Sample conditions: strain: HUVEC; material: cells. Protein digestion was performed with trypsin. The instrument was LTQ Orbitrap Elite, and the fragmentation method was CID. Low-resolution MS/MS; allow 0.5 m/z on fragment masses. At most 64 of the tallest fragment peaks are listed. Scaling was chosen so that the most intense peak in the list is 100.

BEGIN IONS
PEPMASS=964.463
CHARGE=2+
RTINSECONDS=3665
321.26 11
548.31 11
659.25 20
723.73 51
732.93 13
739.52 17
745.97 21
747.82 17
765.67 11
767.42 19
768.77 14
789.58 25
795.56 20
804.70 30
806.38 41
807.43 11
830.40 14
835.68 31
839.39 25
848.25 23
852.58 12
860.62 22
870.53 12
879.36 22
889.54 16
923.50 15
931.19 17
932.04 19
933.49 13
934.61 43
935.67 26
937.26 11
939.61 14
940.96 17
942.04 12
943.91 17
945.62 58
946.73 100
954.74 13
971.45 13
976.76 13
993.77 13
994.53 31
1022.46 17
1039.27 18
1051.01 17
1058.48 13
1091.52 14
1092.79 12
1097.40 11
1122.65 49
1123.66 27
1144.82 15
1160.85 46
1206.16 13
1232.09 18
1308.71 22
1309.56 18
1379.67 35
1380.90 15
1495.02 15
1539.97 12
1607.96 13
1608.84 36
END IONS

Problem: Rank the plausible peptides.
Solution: AVTLHDQGTAQWADLSSQ, near certain, 99%

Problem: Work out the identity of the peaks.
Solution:
321.26: y3
806.38: y7
807.43: y7 isotope
879.36: y16^2
923.50: b9
934.61: y8
935.67: y8 isotope
994.53: b10
1122.65: b11
1123.66: b11 isotope
1308.71: b12
1309.56: b12 isotope
1379.67: b13
1607.96: b15

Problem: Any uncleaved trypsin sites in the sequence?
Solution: There are none.

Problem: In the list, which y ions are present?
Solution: y3, y7, y8 and y16.

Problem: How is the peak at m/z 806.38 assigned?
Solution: At m/z 806.38: y7, corresponding to the last 7 residues (WADLSSQ), charge 1+.